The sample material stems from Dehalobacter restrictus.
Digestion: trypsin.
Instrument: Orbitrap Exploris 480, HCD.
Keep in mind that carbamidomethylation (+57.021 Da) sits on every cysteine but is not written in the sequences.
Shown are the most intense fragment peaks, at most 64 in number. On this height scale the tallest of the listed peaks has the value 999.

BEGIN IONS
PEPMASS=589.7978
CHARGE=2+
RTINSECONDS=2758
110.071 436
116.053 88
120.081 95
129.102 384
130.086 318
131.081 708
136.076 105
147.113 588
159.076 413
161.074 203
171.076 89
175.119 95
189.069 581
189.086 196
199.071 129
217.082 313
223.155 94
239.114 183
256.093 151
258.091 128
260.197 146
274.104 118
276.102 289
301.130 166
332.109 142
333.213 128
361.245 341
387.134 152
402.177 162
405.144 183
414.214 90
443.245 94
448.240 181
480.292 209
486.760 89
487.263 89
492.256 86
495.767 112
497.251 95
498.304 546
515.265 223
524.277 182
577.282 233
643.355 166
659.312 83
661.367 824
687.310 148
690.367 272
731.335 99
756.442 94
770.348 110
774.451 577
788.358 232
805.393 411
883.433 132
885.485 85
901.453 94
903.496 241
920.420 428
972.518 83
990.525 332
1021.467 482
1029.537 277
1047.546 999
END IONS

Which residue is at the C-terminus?
It is lysine (K).

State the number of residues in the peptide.
10 residues long.

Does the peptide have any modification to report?
Nope.

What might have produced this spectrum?
1) MGSEIYHTLK	0.99

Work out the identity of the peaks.
147.113,y1
260.197,y2
361.245,y3
498.304,y4
661.367,y5
774.451,y6
903.496,y7
990.525,y8
495.767,y8++
1047.546,y9
524.277,y9++
189.069,b2
276.102,b3
405.144,b4
129.102,y1-H2O
130.086,y1-NH3
480.292,y4-H2O
643.355,y5-H2O
756.442,y6-H2O
885.485,y7-H2O
443.245,y7-H2O++
972.518,y8-H2O
486.760,y8-H2O++
1029.537,y9-H2O
258.091,b3-H2O
387.134,b4-H2O
161.074,a2
189.086,int(SE-CO)
199.071,int(SE-H2O)
217.082,int(SE)
239.114,int(HT)
256.093,int(GSE-H2O)
274.104,int(GSE)
301.130,int(YH)
402.177,int(YHT)
414.214,int(IYH)
515.265,int(IYHT)
110.071,Imm-H
136.076,Imm-Y
487.263,y8-H2O++ iso1
Another precursor seems to contribute: SATDDLEDSVK, 2+, precursor 590.27. Ions: b2 159.076, y3 333.213, y4 448.240, y5 577.282, y6 690.367, y7 805.393, y8 920.420, y9 1021.467